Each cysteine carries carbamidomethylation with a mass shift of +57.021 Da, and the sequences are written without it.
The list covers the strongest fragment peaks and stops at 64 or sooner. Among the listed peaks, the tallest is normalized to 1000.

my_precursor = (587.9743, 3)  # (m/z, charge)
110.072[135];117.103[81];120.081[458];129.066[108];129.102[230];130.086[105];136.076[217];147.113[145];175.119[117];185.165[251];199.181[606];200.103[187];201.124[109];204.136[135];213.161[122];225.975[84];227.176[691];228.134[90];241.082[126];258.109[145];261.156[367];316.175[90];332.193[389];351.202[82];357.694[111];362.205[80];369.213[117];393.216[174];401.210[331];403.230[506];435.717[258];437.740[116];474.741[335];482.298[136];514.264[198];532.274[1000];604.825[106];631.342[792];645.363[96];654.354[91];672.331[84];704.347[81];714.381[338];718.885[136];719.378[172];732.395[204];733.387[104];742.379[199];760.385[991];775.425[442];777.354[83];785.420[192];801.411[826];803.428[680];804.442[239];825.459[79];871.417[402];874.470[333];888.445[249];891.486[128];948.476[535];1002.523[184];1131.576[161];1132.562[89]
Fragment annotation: 147.113 -> y1, 204.136 -> y2, 261.156 -> y3, 332.193 -> y4, 403.230 -> y5, 532.274 -> y6, 631.342 -> y7, 316.175 -> y7^2+, 760.385 -> y8, 888.445 -> y9, 369.213 -> b4, 482.298 -> b5, 645.363 -> b6, 732.395 -> b7, 803.428 -> b8, 874.470 -> b9, 1002.523 -> b10, 1131.576 -> b11, 129.102 -> y1-18, 130.086 -> y1-17, 514.264 -> y6-18, 742.379 -> y8-18, 871.417 -> y9-17, 435.717 -> y9-18^2+, 351.202 -> b4-18, 714.381 -> b7-18, 785.420 -> b8-18, 129.066 -> AG internal, 200.103 -> AQ internal, 258.109 -> QE internal, 136.076 -> Imm-Y
ID: LPGTIYSAAQEVEAAGGK
Confidence: 98%
Mods: none | Formula: C77H124N20O27 | Error: +3.7 ppm | Share of listed intensity explained: 56% | Residues the ladder does not order: L1-T4

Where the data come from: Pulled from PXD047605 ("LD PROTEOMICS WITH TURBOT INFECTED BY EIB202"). The sample comes from Scophthalmus maximus. Sample conditions: material: liver lipid droplets; time: 48 hours post-injection; treatment: PBS injection (control). Proteins were proteolysed with trypsin. The spectra come from Q Exactive HF, and fragmentation was by HCD.